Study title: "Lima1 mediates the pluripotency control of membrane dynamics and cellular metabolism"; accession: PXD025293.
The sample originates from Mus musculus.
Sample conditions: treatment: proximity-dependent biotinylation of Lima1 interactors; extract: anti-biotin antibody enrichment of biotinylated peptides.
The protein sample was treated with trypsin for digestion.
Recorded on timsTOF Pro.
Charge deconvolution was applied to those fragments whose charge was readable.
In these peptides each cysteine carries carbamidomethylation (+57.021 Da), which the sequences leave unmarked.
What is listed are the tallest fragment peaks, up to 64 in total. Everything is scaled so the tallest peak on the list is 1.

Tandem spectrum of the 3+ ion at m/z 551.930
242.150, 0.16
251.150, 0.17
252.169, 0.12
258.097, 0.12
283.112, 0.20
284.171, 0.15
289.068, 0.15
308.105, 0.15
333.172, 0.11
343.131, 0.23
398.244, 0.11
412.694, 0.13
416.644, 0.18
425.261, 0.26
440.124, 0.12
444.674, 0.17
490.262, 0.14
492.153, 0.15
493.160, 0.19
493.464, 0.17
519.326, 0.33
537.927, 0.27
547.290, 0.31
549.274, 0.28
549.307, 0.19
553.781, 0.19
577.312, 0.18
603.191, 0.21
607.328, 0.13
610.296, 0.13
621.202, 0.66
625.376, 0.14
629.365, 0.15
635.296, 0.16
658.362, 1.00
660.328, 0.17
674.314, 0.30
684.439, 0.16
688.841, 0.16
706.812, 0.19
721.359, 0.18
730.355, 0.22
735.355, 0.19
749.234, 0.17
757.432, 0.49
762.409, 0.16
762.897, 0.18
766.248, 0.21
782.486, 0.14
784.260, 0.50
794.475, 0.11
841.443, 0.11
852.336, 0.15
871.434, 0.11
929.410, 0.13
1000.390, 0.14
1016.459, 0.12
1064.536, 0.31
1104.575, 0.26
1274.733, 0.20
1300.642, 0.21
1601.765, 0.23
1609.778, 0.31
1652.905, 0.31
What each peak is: 658.362 y5+ | 621.202 b5+ | 784.260 b6+ | 757.432 y6+ | 766.248 b6-H2O+ | 603.191 b5-H2O+ | 735.355 y11++ | 284.171 y2+ | 492.153 b4+ | 490.262 int YLVN
Peptide candidates:
- SPM[+15.9949]CEYLVNFLHK: very strong, 98%
PTMs: oxidation on M3 | Chemical formula: C74H112N18O21S2 | Calculated mass: 1652.7691 Da | Explained intensity: 27% | Bond coverage: 7 of 12 | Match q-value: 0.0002 | Source protein: Transcriptional enhancer factor TEF-4 (Tead2, P48301) | Location: 375-387 | Organism: Mus musculus | Observed mass: 1652.768 Da